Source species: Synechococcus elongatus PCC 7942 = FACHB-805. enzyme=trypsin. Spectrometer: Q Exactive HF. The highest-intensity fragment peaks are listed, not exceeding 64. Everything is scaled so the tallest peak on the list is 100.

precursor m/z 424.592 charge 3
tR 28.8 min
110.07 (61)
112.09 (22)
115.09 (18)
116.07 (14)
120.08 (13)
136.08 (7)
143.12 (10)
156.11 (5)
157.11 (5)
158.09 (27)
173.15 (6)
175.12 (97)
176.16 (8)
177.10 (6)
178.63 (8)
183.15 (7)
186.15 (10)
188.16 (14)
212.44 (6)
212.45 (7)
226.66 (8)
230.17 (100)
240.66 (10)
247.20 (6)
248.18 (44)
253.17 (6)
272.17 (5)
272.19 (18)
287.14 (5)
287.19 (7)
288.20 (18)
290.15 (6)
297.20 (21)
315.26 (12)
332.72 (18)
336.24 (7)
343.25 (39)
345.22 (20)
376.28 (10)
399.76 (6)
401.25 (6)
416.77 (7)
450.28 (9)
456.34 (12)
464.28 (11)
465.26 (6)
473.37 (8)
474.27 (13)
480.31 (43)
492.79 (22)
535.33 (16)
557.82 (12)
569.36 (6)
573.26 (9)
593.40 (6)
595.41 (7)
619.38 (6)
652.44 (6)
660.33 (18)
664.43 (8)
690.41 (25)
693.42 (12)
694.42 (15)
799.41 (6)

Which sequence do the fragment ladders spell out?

From precursor m/z 424.592 and charge 3+, the neutral mass comes to 1270.754 Da.

The y-ion series, read from the C-terminus, with a start of 19.018 (water plus a proton):
y1 175.12: +156.10 = R
y2 288.20: +113.08 = L/I
y3 345.22: +57.02 = G
y4 474.27: +129.05 = E
y ion 660.33: +186.06 = a gap that fits W, or A + D, or E + G (order open)
Mass difference, last y ion to MH+: 611.43 = unidentified residues

Take a proton (1.007) as the start and read the b series from the N-terminus:
b1 343.25: +342.24 = L/I with the terminal +229.16
b2 456.34: +113.09 = L/I

Given the precursor mass, the b ion at 456.34 and the y ion at 660.33 break bonds that are 156.10 apart: R

Sequence with mass gaps: [TMT6plex]-LLR[186.06]EGLR. Leu and Ile weigh the same, so both are written L.

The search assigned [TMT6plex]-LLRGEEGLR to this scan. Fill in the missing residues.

186.06: GE, 186.064 by calculation
Peptide mass: 1270.756 Da (calculated).

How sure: 0.99
Ion assignments:
intact tag 230.17
y1+ 175.12
b1+ 343.25
y1-NH3+ 158.09
immonium R-NH3 112.09
b7++ 492.79
y3+ 345.22
y2+ 288.20
y6+ 660.33
y4+ 474.27
b2+ 456.34
a1+ 315.26
b6++ 464.28
b3-NH3+ 595.41
y8++ 465.26
b5++ 399.76
b4-NH3+ 652.44
y7-NH3+ 799.41
y1-H2O+ 157.11